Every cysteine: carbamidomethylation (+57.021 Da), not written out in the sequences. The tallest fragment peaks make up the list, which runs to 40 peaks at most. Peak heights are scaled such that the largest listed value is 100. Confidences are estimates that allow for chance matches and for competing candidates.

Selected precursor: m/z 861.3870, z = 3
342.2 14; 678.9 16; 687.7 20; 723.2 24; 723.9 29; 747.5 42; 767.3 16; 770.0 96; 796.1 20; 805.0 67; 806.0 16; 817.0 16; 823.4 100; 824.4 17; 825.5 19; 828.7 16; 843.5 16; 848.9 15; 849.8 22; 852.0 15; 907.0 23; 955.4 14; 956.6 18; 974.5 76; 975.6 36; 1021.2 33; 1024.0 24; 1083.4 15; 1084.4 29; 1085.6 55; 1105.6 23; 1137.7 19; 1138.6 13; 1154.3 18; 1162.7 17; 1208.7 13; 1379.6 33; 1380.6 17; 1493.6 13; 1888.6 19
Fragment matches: 974.5 y9; 1137.7 y10; 1208.7 y11; 825.5 y15²⁺; 907.0 y16²⁺; 1021.2 y18²⁺; 1085.6 y19²⁺; 1154.3 y20²⁺; 823.4 y21³⁺; 687.7 b11²⁺; 723.2 b12²⁺; 805.0 b13²⁺; 1024.0 b18²⁺; 1105.6 b19²⁺; 678.9 b11-H2O²⁺; 796.1 b13-H2O²⁺; 770.0 y20³⁺ or b6; 956.6 y17²⁺ or y9-H2O; 975.6 y9 M+1; 1138.6 y10 M+1
Possible sequences:
* DCHEEVYCGSHAYPGQGVYLLK | 0.99
Molecular formula: C113H164N30O36S2
Monoisotopic mass: 2581.1366 Da
Observed mass: 2581.139 Da
Order not fixed by the main ion series: E5-V6, C8-H11, P14-V18, L20-K22

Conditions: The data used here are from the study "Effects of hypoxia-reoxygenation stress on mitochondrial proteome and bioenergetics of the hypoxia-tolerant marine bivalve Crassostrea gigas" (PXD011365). This one is from Magallana gigas. The sample: material: gill mitochondria; extract: phosphoprotein-enriched mitochondrial proteins. Protease used: trypsin. MS2 resolution: low (0.5 m/z tolerance).